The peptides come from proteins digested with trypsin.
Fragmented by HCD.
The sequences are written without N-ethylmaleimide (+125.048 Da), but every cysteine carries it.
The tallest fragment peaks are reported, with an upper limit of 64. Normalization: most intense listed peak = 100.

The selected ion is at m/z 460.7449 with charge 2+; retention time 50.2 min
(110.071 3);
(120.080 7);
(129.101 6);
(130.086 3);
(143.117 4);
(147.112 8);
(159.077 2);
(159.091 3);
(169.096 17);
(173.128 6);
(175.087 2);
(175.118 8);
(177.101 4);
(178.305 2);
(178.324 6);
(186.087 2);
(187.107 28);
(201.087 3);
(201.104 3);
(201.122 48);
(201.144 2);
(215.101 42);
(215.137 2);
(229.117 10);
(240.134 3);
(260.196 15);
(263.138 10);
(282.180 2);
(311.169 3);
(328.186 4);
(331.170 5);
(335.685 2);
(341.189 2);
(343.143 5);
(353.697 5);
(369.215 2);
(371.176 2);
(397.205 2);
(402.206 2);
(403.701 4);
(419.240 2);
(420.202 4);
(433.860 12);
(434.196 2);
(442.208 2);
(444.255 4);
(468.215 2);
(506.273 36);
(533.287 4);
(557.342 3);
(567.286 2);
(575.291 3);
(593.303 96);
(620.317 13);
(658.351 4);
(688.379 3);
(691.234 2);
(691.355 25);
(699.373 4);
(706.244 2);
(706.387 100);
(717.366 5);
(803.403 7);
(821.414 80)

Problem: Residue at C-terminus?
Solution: F, phenylalanine.

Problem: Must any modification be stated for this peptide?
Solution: No, there is none to report.

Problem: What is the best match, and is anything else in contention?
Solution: VDLSSRPF (confident, 99%)

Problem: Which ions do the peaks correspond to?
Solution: y6 (706.387), y5 (593.303), y7 (821.414), int LS (201.122), b2 (215.101), y4 (506.273), a2 (187.107), int DL (229.117), y2 (263.138), imm. F (120.080), y7-H2O (803.403), int LS-CO (173.128), int SSR (331.170), y6^2 (353.697), b6 (658.351), b3 (328.186), int LSSR (444.255), y6-H2O (688.379), y5-H2O (575.291), b4-H2O (397.205), y3 (419.240)

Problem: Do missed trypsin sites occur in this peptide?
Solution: None were missed.

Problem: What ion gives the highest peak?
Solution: You are looking at y6 at m/z 706.387, which corresponds to the last 6 residues (LSSRPF), charge 1+.